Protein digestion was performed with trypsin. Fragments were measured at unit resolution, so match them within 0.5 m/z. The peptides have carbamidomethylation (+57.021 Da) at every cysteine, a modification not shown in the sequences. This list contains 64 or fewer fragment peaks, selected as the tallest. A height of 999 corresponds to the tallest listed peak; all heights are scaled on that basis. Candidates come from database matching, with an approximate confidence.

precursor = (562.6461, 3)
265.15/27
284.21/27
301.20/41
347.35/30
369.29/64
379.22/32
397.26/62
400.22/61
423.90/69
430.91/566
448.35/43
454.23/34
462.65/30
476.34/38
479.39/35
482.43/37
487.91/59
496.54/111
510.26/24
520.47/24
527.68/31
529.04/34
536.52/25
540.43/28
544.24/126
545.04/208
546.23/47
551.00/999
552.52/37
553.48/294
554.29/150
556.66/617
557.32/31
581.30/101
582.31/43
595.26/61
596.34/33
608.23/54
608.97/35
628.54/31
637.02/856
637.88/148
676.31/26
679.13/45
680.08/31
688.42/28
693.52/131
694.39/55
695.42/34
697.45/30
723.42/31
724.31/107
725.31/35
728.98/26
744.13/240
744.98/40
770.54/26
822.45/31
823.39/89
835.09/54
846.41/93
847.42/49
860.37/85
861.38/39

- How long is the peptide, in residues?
  Residue count: 16.

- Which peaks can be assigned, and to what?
  688.42 -> y6, 846.41 -> y8 +GT, 544.24 -> y10^2 +LQ, 637.02 -> y12^2 +GQ, 693.52 -> y13^2 +L, 744.13 -> y14^2 +T, 496.54 -> y14^3, 301.20 -> b3 +QAT, 581.30 -> b6-18, 823.39 -> b8-17, 556.66 -> precursor-18^3, 847.42 -> y8 M+1

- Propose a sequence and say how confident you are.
  #1 QATLGQLQGTEGNLKK (prob. 99%)